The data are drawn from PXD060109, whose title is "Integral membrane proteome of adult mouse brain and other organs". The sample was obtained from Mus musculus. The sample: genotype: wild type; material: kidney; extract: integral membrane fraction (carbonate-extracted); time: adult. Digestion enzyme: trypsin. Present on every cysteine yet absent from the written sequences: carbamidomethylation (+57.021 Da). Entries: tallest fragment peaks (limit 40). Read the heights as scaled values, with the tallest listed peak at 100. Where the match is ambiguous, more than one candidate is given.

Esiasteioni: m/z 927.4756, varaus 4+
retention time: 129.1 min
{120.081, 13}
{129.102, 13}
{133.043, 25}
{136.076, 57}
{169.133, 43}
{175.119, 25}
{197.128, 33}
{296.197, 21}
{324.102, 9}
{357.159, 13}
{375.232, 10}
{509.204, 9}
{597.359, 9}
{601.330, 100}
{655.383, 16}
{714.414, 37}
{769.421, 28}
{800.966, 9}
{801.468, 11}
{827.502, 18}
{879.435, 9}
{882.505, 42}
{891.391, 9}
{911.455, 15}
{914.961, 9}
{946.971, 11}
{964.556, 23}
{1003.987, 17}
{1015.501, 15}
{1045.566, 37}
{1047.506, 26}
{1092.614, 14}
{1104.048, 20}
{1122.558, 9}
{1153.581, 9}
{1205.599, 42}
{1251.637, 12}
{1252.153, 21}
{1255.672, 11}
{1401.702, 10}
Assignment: KGQELVNIYCPVVISNAGM(+15.99)FNTYQHLLPETVR
How sure: 99%
Next best: none found
Formula: C165H260N44O49S2
Calculated monoisotopic mass: 3705.8647 Da
Precursor mass error: +2.3 ppm
Backbone bonds with an ion: 19 of 31
Source protein: All-trans-retinol 13,14-reductase (Retsat, Q64FW2)
Taxon: Mus musculus
Measured neutral mass: 3705.873 Da
Peaks accounted for: 175.119 is y1, 375.232 is y3, 601.330 is y5, 714.414 is y6, 827.502 is y7, 964.556 is y8, 1092.614 is y9, 1255.672 is y10, 911.455 is y15(2+), 946.971 is y16(2+), 1003.987 is y17(2+), 1047.506 is y18(2+), 1104.048 is y19(2+), 1153.581 is y20(2+), 1251.637 is y22(2+), 655.383 is b6, 769.421 is b7, 882.505 is b8, 1045.566 is b9, 1205.599 is b10, 1401.702 is b12, 1015.501 is y18-CH4SO(2+), 169.133 is int(PV-CO), 197.128 is int(PV), 296.197 is int(PVV), 324.102 is int(YC), 357.159 is int(CPV), 120.081 is immonium F, 133.043 is immonium C(cam), 136.076 is immonium Y